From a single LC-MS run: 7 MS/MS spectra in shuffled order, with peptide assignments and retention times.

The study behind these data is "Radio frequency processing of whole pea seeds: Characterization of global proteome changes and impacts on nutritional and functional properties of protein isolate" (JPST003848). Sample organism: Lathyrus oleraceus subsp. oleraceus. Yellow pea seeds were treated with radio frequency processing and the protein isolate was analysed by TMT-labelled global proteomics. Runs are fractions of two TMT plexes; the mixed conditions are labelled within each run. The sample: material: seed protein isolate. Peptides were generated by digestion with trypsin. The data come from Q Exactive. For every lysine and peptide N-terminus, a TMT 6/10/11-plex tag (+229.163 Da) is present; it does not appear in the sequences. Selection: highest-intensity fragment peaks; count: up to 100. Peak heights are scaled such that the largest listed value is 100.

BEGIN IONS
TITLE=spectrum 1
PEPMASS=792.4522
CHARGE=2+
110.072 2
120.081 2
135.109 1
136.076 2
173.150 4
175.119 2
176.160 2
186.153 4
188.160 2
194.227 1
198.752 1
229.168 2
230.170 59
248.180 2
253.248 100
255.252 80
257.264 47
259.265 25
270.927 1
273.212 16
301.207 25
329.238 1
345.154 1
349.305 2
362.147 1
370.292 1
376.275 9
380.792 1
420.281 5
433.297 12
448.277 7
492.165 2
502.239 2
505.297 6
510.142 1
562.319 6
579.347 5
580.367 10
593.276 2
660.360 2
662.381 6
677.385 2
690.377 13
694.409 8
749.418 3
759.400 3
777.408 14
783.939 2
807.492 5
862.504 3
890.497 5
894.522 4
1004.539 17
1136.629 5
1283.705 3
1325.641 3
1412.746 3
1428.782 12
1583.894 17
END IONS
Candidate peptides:
1. AFGGQSLNFGK, probability 99%
Labelled peaks: {"376.275": "y1", "433.297": "y2", "580.367": "y3", "694.409": "y4", "807.492": "y5", "894.522": "y6", "1136.629": "y9", "1283.705": "y10", "301.207": "b1", "448.277": "b2", "505.297": "b3", "562.319": "b4", "690.377": "b5", "777.408": "b6", "890.497": "b7", "1004.539": "b8", "677.385": "y4-NH3", "759.400": "b6-H2O", "273.212": "a1", "420.281": "a2", "662.381": "a5", "749.418": "a6", "862.504": "a7", "783.939": "prec-NH3++", "1583.894": "prec", "120.081": "F immonium", "230.170": "whole tag"}
Recorded at 56.0 min

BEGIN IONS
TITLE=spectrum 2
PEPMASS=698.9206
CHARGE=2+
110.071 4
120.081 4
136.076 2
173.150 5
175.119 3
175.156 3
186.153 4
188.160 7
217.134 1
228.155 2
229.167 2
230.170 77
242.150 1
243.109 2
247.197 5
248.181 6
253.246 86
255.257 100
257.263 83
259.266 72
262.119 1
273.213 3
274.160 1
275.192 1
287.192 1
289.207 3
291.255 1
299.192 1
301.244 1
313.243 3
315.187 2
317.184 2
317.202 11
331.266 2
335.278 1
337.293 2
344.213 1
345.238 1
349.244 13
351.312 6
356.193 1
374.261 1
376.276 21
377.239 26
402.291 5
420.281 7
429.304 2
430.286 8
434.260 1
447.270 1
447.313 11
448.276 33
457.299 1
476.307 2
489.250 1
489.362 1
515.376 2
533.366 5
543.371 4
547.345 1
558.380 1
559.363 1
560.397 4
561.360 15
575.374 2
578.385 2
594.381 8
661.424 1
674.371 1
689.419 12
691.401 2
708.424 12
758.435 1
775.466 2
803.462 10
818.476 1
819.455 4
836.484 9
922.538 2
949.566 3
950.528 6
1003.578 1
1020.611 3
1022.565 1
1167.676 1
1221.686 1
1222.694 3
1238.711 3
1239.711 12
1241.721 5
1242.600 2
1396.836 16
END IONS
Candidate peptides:
1. FAIQNFAK, probability 99%
Labelled peaks: {"376.276": "y1", "447.313": "y2", "594.381": "y3", "708.424": "y4", "836.484": "y5", "949.566": "y6", "1020.611": "y7", "377.239": "b1", "448.276": "b2", "561.360": "b3", "689.419": "b4", "803.462": "b5", "950.528": "b6", "429.304": "y2-H2O", "430.286": "y2-NH3", "691.401": "y4-NH3", "819.455": "y5-NH3", "1003.578": "y7-NH3", "349.244": "a1", "420.281": "a2", "533.366": "a3", "661.424": "a4", "775.466": "a5", "922.538": "a6", "1396.836": "prec", "356.193": "internal IQN", "120.081": "F immonium", "230.170": "whole tag"}
Recorded at 58.8 min

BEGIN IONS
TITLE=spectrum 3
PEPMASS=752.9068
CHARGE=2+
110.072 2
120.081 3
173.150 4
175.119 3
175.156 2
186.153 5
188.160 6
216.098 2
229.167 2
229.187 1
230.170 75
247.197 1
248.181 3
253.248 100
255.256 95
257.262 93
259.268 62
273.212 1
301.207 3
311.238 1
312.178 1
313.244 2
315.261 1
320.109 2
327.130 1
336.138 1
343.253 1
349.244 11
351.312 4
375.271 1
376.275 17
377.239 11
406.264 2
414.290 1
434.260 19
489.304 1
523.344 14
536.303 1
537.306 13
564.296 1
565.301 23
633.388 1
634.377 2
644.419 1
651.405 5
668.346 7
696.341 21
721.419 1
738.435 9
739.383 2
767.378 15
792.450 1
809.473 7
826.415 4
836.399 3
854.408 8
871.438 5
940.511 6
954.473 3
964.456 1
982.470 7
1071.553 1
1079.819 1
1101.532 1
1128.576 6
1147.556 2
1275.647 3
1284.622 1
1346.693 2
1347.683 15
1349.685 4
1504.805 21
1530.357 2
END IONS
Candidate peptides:
1. FGMMASQFK, probability 99%
Labelled peaks: {"376.275": "y1", "523.344": "y2", "651.405": "y3", "738.435": "y4", "809.473": "y5", "940.511": "y6", "1071.553": "y7", "1128.576": "y8", "377.239": "b1", "434.260": "b2", "565.301": "b3", "696.341": "b4", "767.378": "b5", "854.408": "b6", "982.470": "b7", "633.388": "y3-H2O", "634.377": "y3-NH3", "792.450": "y5-NH3", "836.399": "b6-H2O", "964.456": "b7-H2O", "349.244": "a1", "406.264": "a2", "537.306": "a3", "668.346": "a4", "739.383": "a5", "826.415": "a6", "954.473": "a7", "1504.805": "prec", "320.109": "internal GMM", "120.081": "F immonium", "230.170": "whole tag"}
Recorded at 60.3 min

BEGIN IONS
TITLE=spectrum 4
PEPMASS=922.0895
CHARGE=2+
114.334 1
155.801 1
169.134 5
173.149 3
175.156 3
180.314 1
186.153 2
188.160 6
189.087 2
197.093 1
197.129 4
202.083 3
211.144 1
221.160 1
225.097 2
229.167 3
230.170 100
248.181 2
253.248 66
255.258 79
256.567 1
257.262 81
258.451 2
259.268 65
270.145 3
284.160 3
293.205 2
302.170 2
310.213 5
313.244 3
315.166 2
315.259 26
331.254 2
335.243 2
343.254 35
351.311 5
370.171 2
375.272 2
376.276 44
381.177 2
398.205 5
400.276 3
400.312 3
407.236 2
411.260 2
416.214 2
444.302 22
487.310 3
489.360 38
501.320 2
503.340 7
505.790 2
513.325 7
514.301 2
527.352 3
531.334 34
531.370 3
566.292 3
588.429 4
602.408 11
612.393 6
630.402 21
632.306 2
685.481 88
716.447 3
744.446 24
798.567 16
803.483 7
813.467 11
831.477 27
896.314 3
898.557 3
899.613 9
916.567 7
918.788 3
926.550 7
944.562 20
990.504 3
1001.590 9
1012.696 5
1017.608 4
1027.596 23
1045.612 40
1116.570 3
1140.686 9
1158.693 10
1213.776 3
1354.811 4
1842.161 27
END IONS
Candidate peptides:
1. ITSVNSLTLPVLK, probability 99%
Labelled peaks: {"376.276": "y1", "489.360": "y2", "588.429": "y3", "685.481": "y4", "798.567": "y5", "899.613": "y6", "1012.696": "y7", "1213.776": "y9", "343.254": "b1", "444.302": "b2", "531.334": "b3", "630.402": "b4", "744.446": "b5", "831.477": "b6", "944.562": "b7", "1045.612": "b8", "1158.693": "b9", "1354.811": "b11", "513.325": "b3-H2O", "612.393": "b4-H2O", "813.467": "b6-H2O", "926.550": "b7-H2O", "1027.596": "b8-H2O", "1140.686": "b9-H2O", "315.259": "a1", "503.340": "a3", "602.408": "a4", "716.447": "a5", "803.483": "a6", "916.567": "a7", "1017.608": "a8", "169.134": "internal PV-CO", "189.087": "internal TS", "197.129": "internal PV", "202.083": "internal NS", "211.144": "internal LP", "284.160": "internal SLT-H2O", "302.170": "internal SLT", "310.213": "internal LPV", "315.166": "internal NSL", "411.260": "internal TLPV", "416.214": "internal NSLT", "230.170": "whole tag"}
Recorded at 75.9 min

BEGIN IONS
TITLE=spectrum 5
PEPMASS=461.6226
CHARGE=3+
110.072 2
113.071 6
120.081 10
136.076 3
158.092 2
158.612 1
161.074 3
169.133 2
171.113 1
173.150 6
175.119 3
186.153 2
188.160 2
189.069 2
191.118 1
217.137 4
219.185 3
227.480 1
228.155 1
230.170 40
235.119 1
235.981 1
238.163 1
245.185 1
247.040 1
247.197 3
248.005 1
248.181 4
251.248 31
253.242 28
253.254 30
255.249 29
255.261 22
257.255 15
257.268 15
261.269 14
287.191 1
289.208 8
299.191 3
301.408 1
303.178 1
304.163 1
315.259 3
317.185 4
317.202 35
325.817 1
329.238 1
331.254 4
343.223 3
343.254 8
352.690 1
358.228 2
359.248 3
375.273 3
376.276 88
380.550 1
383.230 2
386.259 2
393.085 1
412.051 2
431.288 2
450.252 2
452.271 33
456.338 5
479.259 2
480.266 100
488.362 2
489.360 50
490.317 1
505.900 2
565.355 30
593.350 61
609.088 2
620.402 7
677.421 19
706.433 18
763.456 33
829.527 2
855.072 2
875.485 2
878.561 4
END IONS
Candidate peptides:
1. SYILGMIK, probability 99%
Labelled peaks: {"376.276": "y1", "489.360": "y2", "245.185": "y2++", "620.402": "y3", "677.421": "y4", "317.202": "b1", "480.266": "b2", "593.350": "b3", "706.433": "b4", "763.456": "b5", "359.248": "y1-NH3", "289.208": "a1", "452.271": "a2", "565.355": "a3", "161.074": "internal GM-CO", "171.113": "internal LG", "189.069": "internal GM", "136.076": "Y immonium", "230.170": "whole tag"}
Recorded at 65.8 min

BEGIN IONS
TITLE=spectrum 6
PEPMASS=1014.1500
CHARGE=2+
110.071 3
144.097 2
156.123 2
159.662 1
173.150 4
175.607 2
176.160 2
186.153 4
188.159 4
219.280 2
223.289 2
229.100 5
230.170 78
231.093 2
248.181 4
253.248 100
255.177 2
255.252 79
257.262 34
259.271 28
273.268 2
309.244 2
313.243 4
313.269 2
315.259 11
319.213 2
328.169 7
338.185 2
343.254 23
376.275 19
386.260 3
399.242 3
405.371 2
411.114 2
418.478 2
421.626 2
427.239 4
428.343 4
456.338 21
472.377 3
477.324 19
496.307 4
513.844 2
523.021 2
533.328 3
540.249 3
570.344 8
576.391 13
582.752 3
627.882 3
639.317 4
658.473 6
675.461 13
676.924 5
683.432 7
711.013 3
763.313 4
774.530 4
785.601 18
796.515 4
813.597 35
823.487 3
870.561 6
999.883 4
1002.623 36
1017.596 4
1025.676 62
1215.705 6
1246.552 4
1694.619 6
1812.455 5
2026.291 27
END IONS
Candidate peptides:
1. LLKPDPMVVVTK, probability 99%
Labelled peaks: {"376.275": "y1", "477.324": "y2", "576.391": "y3", "675.461": "y4", "774.530": "y5", "1002.623": "y7", "343.254": "b1", "456.338": "b2", "813.597": "b3", "1025.676": "b5", "676.924": "b8++", "315.259": "a1", "428.343": "a2", "785.601": "a3", "328.169": "internal PMV", "427.239": "internal PMVV", "540.249": "internal PDPMV", "570.344": "internal KPD", "639.317": "internal PDPMVV", "683.432": "internal LKPD", "230.170": "whole tag"}
Recorded at 63.8 min

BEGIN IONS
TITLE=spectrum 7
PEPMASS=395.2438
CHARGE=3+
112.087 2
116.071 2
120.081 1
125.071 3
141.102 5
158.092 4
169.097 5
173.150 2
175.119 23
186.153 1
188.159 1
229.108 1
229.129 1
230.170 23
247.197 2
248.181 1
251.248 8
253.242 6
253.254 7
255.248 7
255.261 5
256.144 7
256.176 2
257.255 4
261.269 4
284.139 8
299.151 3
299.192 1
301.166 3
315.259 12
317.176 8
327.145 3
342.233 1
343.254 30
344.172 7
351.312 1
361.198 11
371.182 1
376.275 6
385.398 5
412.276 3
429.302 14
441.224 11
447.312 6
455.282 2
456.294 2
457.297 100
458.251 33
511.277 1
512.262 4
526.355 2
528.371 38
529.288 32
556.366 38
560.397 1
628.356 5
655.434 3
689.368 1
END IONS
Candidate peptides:
1. LNVVAPWR, probability 99%
Labelled peaks: {"175.119": "y1", "361.198": "y2", "458.251": "y3", "529.288": "y4", "628.356": "y5", "343.254": "b1", "457.297": "b2", "556.366": "b3", "655.434": "b4", "158.092": "y1-NH3", "344.172": "y2-NH3", "441.224": "y3-NH3", "511.277": "y4-H2O", "512.262": "y4-NH3", "315.259": "a1", "429.302": "a2", "528.371": "a3", "141.102": "internal AP-CO", "169.097": "internal AP", "256.144": "internal PW-CO", "284.139": "internal PW", "112.087": "R-NH3 immonium", "230.170": "whole tag"}
Recorded at 58.0 min